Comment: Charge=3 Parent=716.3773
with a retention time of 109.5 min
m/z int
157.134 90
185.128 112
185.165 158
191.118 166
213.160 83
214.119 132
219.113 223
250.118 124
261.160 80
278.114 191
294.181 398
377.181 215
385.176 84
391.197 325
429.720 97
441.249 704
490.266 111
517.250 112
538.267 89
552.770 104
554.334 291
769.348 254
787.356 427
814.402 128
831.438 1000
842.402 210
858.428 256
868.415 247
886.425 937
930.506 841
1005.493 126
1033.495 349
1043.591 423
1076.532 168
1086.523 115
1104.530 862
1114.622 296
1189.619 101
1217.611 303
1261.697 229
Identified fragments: 294.181 (y2), 441.249 (y3), 554.334 (y4), 831.438 (y6), 930.506 (y7), 1043.591 (y8), 1114.622 (y9), 1261.697 (y10), 787.356 (b6), 886.425 (b7), 1033.495 (b8), 517.250 (b8²⁺), 1104.530 (b9), 552.770 (b9²⁺), 1217.611 (b10), 769.348 (b6-H2O), 385.176 (b6-H2O²⁺), 868.415 (b7-H2O), 1086.523 (b9-H2O), 858.428 (a7), 1005.493 (a8), 1076.532 (a9), 1189.619 (a10), 157.134 (int AL-CO), 185.128 (int AL), 185.165 (int LV-CO), 191.118 (int FA-CO), 213.160 (int LV), 214.119 (int VN), 219.113 (int FA), 250.118 (int NY-CO), 261.160 (int IF), 278.114 (int NY), 377.181 (int VNY), 391.197 (int NYI), 490.266 (int LVNY), 538.267 (int NYIF)
Peptide: ELDRD(cam)TVFALVNYIFFK (confidence 25%); ELD(cam)RDTVFALVNYIFFK (confidence 25%); E(cam)LDRDTVFALVNYIFFK (confidence 15%); (cam)-ELDRDTVFALVNYIFFK (confidence 5%)
The fragments leave the site open.
Observed mass: 2146.110 Da

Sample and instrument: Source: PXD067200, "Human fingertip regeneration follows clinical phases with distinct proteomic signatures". This one is from Homo sapiens. Recorded for this sample: material: wound fluid; clinical group: fingertip amputation wound; treatment: silicone finger cap. Proteolytic enzyme: trypsin. Instrument for these spectra: Q Exactive HF.